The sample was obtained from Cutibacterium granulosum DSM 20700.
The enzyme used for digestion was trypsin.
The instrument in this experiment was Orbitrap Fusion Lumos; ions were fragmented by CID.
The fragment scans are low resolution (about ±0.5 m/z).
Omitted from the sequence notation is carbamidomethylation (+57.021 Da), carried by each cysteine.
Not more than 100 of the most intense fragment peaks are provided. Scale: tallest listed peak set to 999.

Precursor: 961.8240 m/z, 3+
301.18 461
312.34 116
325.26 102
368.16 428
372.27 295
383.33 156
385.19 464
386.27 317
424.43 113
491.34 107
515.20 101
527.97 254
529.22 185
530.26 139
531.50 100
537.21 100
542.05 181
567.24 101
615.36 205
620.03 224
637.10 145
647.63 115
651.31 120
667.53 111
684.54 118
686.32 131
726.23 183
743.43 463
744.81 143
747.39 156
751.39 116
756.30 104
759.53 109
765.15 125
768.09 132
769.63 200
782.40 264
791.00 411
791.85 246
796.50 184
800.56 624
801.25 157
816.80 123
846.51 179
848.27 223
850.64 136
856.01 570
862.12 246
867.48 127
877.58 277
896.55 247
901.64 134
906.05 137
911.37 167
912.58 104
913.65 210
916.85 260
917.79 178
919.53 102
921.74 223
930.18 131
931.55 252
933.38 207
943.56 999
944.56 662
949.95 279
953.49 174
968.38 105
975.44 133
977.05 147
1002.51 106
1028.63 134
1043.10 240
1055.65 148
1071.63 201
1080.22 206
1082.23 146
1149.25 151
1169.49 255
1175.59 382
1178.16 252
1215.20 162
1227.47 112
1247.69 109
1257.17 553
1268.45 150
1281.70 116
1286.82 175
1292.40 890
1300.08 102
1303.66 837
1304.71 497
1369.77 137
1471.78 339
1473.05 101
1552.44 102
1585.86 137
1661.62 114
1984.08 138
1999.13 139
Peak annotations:
y3 +PGK	301.18
y4 +A	372.27
y7 +SGV	615.36
y8 +A	686.32
y9 +G	743.43
y10 +G	800.56
y11 +L	913.65
y19^2+	791.00
y26^2+	1178.16
b9	931.55
b11 +LM	1175.59
b12 +Q	1303.66
b14 +PA	1471.78
b15^2+ +G	765.15
b16 +G	1585.86
b17^2+ +N	850.64
b28^2+	1292.40
y11-NH3	896.55
y15-NH3	1281.70
b27-H2O^2+	1247.69
y22^2+ or b20-H2O^2+	977.05
b12 iso1	1304.71
Top candidate: LSTQVGANCLMQPAGGNGTLLGGASGVAPGK
Probability correct: 0.99
Modifications: only the fixed ones; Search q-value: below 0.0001; Protein match: Alanine dehydrogenase (H641_02918, U1F0M3); Residues: 140-170; Organism: Cutibacterium granulosum; Observed mass: 2882.450 Da; Order taken from the database: L1-V5, G6-C9, L10-M11, P13-A14, G18-L20, S25-V27, P29-K31